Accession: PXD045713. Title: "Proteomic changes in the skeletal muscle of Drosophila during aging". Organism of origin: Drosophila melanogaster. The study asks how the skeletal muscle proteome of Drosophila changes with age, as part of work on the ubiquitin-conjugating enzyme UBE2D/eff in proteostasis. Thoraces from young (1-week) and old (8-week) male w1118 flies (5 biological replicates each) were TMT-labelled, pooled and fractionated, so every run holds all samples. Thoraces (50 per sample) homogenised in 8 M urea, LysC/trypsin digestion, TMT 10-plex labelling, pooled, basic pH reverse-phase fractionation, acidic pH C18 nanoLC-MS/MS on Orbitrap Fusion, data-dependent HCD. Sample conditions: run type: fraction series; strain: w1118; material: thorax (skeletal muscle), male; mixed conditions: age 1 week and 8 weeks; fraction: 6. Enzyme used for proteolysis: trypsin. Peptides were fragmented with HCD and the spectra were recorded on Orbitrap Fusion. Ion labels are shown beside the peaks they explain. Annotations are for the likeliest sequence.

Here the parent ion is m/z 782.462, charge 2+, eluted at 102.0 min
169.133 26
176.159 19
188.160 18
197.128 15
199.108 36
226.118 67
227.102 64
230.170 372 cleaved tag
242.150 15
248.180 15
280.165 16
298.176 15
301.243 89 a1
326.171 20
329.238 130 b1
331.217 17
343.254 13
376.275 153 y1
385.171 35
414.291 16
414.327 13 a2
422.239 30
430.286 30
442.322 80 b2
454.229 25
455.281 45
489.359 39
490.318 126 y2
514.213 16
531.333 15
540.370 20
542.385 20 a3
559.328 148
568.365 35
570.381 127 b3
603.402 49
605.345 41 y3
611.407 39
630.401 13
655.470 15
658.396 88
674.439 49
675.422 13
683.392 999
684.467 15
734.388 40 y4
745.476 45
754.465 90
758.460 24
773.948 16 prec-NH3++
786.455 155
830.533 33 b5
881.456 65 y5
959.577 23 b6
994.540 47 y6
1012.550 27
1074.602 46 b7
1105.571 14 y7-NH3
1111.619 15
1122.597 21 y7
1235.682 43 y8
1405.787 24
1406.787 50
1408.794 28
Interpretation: (+229.16)-VLQLFEDNK(+229.16) (firm)
PTMs: a TMT 6/10/11-plex tag on the N-terminus and a TMT 6/10/11-plex tag on K9 | Molecular formula: C66[13C]8H120N14[15N]2O20 | Calculated mass: 1562.9074 Da | Explained intensity: 37% | Bond coverage: 8 of 8 | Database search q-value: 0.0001 | Precursor neutral mass: 1562.909 Da | Residues whose order the peaks leave open: none